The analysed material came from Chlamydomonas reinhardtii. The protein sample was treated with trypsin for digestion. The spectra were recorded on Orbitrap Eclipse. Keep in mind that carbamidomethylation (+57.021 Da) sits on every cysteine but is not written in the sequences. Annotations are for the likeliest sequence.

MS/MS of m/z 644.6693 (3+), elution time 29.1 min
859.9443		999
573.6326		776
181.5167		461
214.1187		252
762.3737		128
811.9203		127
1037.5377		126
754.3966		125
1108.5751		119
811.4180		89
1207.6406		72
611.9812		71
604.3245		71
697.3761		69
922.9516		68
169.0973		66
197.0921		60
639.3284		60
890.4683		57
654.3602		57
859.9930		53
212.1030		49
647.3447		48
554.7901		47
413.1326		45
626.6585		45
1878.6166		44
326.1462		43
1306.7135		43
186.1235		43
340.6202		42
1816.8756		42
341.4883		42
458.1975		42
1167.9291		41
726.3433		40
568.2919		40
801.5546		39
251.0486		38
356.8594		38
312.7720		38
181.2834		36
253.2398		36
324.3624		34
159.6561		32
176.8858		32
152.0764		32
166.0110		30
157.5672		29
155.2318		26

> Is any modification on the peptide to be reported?
No, there is none to report.

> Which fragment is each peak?
a2+	186.1235
b2-NH3+	197.0921
int. NP	212.1030
b2+	214.1187
int. NPN	326.1462
y10++	554.7901
y16+++	573.6326
y11++	604.3245
y6+	647.3447
y13++	697.3761
y14++	754.3966
y7+	762.3737
y15++	811.4180
y15++ M+1	811.9203
y16++	859.9443
y8+	890.4683
y9+	1037.5377
y10+	1108.5751
y11+	1207.6406
y12+	1306.7135

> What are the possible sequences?
VNPNNSVVAFKDNSSAIR, probability 0.99